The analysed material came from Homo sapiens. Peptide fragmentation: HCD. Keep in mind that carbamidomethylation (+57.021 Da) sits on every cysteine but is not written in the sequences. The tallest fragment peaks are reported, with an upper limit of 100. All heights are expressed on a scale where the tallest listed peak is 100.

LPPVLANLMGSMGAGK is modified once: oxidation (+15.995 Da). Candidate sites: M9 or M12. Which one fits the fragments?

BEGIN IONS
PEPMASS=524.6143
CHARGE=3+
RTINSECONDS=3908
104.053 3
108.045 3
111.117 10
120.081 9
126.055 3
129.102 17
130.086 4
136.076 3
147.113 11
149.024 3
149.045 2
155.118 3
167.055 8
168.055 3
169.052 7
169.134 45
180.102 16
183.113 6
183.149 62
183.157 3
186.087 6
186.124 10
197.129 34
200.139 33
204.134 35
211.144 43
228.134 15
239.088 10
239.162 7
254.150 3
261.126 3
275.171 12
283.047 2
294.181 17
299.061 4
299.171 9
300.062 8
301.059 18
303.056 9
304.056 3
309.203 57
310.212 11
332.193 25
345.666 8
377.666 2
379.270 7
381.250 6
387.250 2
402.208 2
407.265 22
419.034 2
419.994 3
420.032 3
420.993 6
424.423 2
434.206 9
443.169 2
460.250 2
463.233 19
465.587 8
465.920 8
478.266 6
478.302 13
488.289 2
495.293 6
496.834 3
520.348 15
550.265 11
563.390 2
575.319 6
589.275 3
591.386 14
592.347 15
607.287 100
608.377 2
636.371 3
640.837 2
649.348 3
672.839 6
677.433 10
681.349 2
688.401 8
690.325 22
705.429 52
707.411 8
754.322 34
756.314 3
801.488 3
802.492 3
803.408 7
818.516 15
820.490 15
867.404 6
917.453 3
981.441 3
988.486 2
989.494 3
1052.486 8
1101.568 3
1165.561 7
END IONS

So it is M9: LPPVLANLM[Oxidation]GSMGAGK. With the modification on M9 there is a fit to y5 at 463.233, y6 at 550.265 and y7 at 607.287; with it on M12 there is not.

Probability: 0.99
Fragment assignments:
mz,ion
104.053,imm(M)
129.102,y1-H2O
130.086,y1-NH3
147.113,y1
169.134,internal-PV-CO
183.149,a2
186.087,internal-AN
186.124,y2-H2O
197.129,internal-PV
200.139,internal-NL-CO
204.134,y2
211.144,b2
228.134,internal-NL
261.126,internal-LM[Oxidation]
275.171,y3
294.181,internal-PPV
299.171,internal-LAN
310.212,internal-PVL
332.193,y4
345.666,y8-CH4SO²⁺
377.666,y8²⁺
379.270,a4
381.250,internal-PVLA
402.208,y9-CH4SO²⁺
407.265,b4
434.206,y9²⁺
463.233,y5
478.302,internal-PPVLA
495.293,internal-PVLAN
520.348,b5
550.265,y6
563.390,a6
589.275,y7-H2O
591.386,b6
592.347,internal-PPVLAN
607.287,y7
608.377,internal-PVLANL
649.348,y14-CH4SO²⁺
672.839,y14-NH3²⁺
677.433,a7
681.349,y14²⁺
688.401,b7-NH3
690.325,y8-CH4SO
705.429,b7
754.322,y8
801.488,b8-NH3
802.492,b8-NH3+i
803.408,y9-CH4SO
818.516,b8
867.404,y9
917.453,y10-CH4SO
981.441,y10
988.486,y11-CH4SO
989.494,y11-CH4SO+i
1052.486,y11
1101.568,y12-CH4SO
1165.561,y12